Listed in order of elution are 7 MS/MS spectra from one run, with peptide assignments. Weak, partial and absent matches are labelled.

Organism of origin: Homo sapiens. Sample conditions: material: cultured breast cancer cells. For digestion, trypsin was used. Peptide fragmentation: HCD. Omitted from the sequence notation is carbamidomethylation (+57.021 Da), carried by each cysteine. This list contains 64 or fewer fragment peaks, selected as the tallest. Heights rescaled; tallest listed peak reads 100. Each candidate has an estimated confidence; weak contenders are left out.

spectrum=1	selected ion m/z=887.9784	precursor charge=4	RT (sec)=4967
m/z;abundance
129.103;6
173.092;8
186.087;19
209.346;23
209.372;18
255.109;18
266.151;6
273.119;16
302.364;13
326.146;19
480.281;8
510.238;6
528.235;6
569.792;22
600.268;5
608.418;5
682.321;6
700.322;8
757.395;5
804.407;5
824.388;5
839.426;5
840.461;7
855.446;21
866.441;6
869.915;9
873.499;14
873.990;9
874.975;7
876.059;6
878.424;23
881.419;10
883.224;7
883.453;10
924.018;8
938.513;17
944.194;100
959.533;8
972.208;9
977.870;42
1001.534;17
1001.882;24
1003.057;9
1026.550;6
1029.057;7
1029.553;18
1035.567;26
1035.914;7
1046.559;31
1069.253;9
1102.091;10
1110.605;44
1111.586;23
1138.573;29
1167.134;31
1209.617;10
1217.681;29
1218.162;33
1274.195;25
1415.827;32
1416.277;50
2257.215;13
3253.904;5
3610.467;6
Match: ANSATTATPSVLTIQSSATPVKVLAPGEFGNHRPK with an M+1 precursor
Match probability: 0.90
Calculated monoisotopic mass: 3546.8794 Da
Taxon: Homo sapiens
Order not fixed by the main ion series: A1-N2, A4-T6, P9-V11, P20-L24, P26-E28, F29-K35
Identified fragments:
| m/z | ion |
|---|---|
| 855.446 | y7 |
| 1138.573 | y10 |
| 569.792 | y10++ |
| 1209.617 | y11 |
| 873.499 | y16++ |
| 924.018 | y17++ |
| 959.533 | y18++ |
| 1003.057 | y19++ |
| 1046.559 | y20++ |
| 1110.605 | y21++ |
| 1167.134 | y22++ |
| 1217.681 | y23++ |
| 1274.195 | y24++ |
| 944.194 | y27+++ |
| 977.870 | y28+++ |
| 1001.534 | y29+++ |
| 186.087 | b2 |
| 273.119 | b3 |
| 129.103 | y1-H2O |
| 1102.091 | y21-NH3++ |
| 255.109 | b3-H2O |
| 326.146 | b4-H2O |
| 528.235 | b6-H2O |
| 600.268 | b7-NH3 |
| 700.322 | b8-H2O |
| 883.224 | precursor-H2O++++ |
| 173.092 | int(AT) |

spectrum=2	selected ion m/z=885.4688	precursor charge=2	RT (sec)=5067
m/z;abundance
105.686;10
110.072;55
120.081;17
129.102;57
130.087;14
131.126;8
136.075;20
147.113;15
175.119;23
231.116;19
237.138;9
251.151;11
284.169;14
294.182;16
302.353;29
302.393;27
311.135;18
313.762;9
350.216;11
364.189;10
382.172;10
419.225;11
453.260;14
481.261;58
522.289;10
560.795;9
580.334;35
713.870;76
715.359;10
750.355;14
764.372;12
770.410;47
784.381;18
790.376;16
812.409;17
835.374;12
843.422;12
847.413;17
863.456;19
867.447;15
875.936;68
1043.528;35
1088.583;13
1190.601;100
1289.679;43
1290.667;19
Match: MVIHVFSLQQMTAHK
Match probability: 0.90
Calculated monoisotopic mass: 1768.9117 Da
Taxon: Homo sapiens
Order not fixed by the main ion series: M1-V2, S7-L8, Q10-A13
Identified fragments:
| m/z | ion |
|---|---|
| 147.113 | y1 |
| 284.169 | y2 |
| 715.359 | y6 |
| 843.422 | y7 |
| 1043.528 | y9 |
| 1190.601 | y10 |
| 1289.679 | y11 |
| 713.870 | y12++ |
| 770.410 | y13++ |
| 231.116 | b2 |
| 481.261 | b4 |
| 580.334 | b5 |
| 812.409 | b14++ |
| 129.102 | y1-H2O |
| 130.087 | y1-NH3 |
| 251.151 | int(IH) |
| 110.072 | imm(H) |
| 120.081 | imm(F) |

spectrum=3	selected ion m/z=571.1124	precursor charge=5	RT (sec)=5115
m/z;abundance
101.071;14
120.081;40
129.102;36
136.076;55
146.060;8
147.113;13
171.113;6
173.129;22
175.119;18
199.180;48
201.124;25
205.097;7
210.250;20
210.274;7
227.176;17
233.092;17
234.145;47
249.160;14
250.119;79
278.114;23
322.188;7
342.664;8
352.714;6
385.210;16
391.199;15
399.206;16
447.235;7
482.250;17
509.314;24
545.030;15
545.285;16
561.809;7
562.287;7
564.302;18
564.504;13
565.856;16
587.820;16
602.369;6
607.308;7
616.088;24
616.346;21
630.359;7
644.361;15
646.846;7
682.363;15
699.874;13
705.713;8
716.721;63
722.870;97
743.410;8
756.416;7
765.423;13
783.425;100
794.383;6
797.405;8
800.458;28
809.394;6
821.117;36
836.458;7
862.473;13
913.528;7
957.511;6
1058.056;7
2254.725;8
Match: NYLLSLPHKNKVPWNRLFPNADSK
Match probability: 0.90
Calculated monoisotopic mass: 2850.5293 Da
Taxon: Homo sapiens
Order not fixed by the main ion series: N1-Y2, S5-L6, P7-N10, K11-V12, P13-D22
Identified fragments:
| m/z | ion |
|---|---|
| 147.113 | y1 |
| 234.145 | y2 |
| 722.870 | y12++ |
| 482.250 | y12+++ |
| 836.458 | y14++ |
| 716.721 | y18+++ |
| 783.425 | y20+++ |
| 821.117 | y21+++ |
| 278.114 | b2 |
| 391.199 | b3 |
| 129.102 | y1-H2O |
| 250.119 | a2 |
| 173.129 | int(LS-CO) |
| 199.180 | int(LL-CO) |
| 201.124 | int(LS) |
| 227.176 | int(LL) |
| 120.081 | imm(F) |
| 136.076 | imm(Y) |

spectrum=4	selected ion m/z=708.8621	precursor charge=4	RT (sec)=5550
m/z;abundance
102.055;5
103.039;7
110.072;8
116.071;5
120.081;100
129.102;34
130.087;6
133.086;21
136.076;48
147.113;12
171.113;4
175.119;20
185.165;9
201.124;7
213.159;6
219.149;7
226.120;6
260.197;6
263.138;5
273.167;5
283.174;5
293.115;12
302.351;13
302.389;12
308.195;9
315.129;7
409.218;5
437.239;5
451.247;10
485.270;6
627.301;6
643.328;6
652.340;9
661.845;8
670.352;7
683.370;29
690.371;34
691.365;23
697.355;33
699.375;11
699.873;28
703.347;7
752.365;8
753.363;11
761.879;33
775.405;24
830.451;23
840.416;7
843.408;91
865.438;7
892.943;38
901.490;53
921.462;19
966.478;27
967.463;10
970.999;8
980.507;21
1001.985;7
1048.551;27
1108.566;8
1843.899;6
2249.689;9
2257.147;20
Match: RVLAEGGFAFVYEAQDVGSGREYALK
Match probability: 0.90
Calculated monoisotopic mass: 2831.4242 Da
Taxon: Homo sapiens
Order not fixed by the main ion series: R1-F8, Q15-V17, G18-A24
Identified fragments:
| m/z | ion |
|---|---|
| 147.113 | y1 |
| 260.197 | y2 |
| 980.507 | y9 |
| 661.845 | y12++ |
| 697.355 | y13++ |
| 761.879 | y14++ |
| 843.408 | y15++ |
| 892.943 | y16++ |
| 966.478 | y17++ |
| 1001.985 | y18++ |
| 830.451 | b8 |
| 901.490 | b9 |
| 451.247 | b9++ |
| 1048.551 | b10 |
| 129.102 | y1-H2O |
| 130.087 | y1-NH3 |
| 753.363 | y14-NH3++ |
| 120.081 | b2-NH3++ |
| 185.165 | int(VL-CO) |
| 213.159 | int(VL) |
| 263.138 | int(VY) |
| 293.115 | int(YE) |
| 315.129 | int(AQD) |
| 102.055 | imm(E) |
| 136.076 | imm(Y) |

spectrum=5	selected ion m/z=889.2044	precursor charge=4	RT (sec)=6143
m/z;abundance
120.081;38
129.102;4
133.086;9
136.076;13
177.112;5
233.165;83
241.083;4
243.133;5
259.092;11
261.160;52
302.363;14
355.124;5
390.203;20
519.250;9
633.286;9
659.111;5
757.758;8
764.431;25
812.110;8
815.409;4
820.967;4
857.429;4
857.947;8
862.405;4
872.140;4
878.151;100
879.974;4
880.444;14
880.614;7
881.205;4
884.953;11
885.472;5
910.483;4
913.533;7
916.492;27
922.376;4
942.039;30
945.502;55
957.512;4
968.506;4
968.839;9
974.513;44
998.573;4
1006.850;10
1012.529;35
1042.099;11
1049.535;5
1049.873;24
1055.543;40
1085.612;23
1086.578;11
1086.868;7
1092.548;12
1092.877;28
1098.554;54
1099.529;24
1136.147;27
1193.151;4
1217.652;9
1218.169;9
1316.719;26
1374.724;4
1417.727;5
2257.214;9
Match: FLEENSSDPTYTSSLGGKIPIRWTAPEAIAFR
Match probability: 0.99
Calculated monoisotopic mass: 3552.7889 Da
Taxon: Homo sapiens
Order not fixed by the main ion series: F1-L2, P9-T10, G17-K18, P20-R32
Identified fragments:
| m/z | ion |
|---|---|
| 764.431 | y13++ |
| 820.967 | y14++ |
| 913.533 | y16++ |
| 942.039 | y17++ |
| 998.573 | y18++ |
| 1042.099 | y19++ |
| 1085.612 | y20++ |
| 1136.147 | y21++ |
| 757.758 | y21+++ |
| 1217.652 | y22++ |
| 812.110 | y22+++ |
| 1316.719 | y24++ |
| 878.151 | y24+++ |
| 916.492 | y25+++ |
| 945.502 | y26+++ |
| 974.513 | y27+++ |
| 1012.529 | y28+++ |
| 1055.543 | y29+++ |
| 1098.554 | y30+++ |
| 261.160 | b2 |
| 390.203 | b3 |
| 519.250 | b4 |
| 633.286 | b5 |
| 922.376 | b8 |
| 957.512 | y9-H2O |
| 233.165 | a2 |
| 884.953 | precursor-NH3++++ |
| 241.083 | int(EE-H2O) |
| 243.133 | int(LE) |
| 259.092 | int(EE) |
| 120.081 | imm(F) |
| 136.076 | imm(Y) |

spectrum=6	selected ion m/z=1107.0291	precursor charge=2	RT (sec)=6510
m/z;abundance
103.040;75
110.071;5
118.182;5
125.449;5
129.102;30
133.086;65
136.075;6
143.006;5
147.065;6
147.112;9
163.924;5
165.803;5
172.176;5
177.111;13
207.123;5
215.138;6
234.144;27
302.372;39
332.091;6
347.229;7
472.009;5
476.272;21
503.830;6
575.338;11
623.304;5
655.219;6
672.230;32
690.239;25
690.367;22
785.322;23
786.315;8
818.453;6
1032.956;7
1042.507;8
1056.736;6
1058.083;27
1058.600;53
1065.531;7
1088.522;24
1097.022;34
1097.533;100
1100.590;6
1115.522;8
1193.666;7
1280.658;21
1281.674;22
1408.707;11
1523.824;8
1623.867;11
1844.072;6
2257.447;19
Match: CTAEQTLQ(deam)SDFLKDVELSK
Match probability: 0.45
Alternative assignments: CTAEQ(deam)TLQSDFLKDVELSK - 0.40; CTAEQTLQSDFLKDVELSK with an M+1 precursor - 0.10
Taxon: Homo sapiens
Identified fragments, taking the likeliest candidate:
| m/z | ion |
|---|---|
| 147.112 | y1 |
| 234.144 | y2 |
| 347.229 | y3 |
| 476.272 | y4 |
| 575.338 | y5 |
| 690.367 | y6 |
| 818.453 | y7 |
| 1280.658 | y11 |
| 1623.867 | y14 |
| 129.102 | y1-H2O |

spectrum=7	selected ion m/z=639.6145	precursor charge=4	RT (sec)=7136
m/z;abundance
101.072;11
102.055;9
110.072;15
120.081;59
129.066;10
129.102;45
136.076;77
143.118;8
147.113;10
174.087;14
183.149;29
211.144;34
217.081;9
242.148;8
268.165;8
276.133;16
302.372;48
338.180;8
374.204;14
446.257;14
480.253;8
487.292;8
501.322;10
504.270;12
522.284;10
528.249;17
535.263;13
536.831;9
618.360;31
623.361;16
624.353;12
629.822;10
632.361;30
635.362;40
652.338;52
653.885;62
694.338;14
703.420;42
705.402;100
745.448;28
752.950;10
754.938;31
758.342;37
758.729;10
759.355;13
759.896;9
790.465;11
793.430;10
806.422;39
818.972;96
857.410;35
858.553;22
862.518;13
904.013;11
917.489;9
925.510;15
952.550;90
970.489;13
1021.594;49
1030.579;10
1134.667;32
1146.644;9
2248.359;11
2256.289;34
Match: NSLTHVPGIGAVFQIYIIKDLEK
Match probability: 0.90
Calculated monoisotopic mass: 2554.4159 Da
Taxon: Homo sapiens
Order not fixed by the main ion series: N1-V6, F13-Q14, Y16-I17, D20-E22
Identified fragments:
| m/z | ion |
|---|---|
| 147.113 | y1 |
| 504.270 | y4 |
| 632.361 | y5 |
| 745.448 | y6 |
| 1021.594 | y8 |
| 1134.667 | y9 |
| 705.402 | y11++ |
| 754.938 | y12++ |
| 790.465 | y13++ |
| 818.972 | y14++ |
| 904.013 | y16++ |
| 952.550 | y17++ |
| 635.362 | y17+++ |
| 652.338 | b6 |
| 806.422 | b8 |
| 1146.644 | b12 |
| 129.102 | y1-H2O |
| 623.361 | y10-NH3++ |
| 535.263 | b5-H2O |
| 480.253 | b10-NH3++ |
| 174.087 | a2 |
| 129.066 | int(GA) |
| 242.148 | int(QI) |
| 268.165 | int(PGI) |
| 276.133 | int(FQ) |
| 338.180 | int(THV) |
| 101.072 | imm(Q) |
| 102.055 | imm(E) |
| 110.072 | imm(H) |
| 120.081 | imm(F) |
| 136.076 | imm(Y) |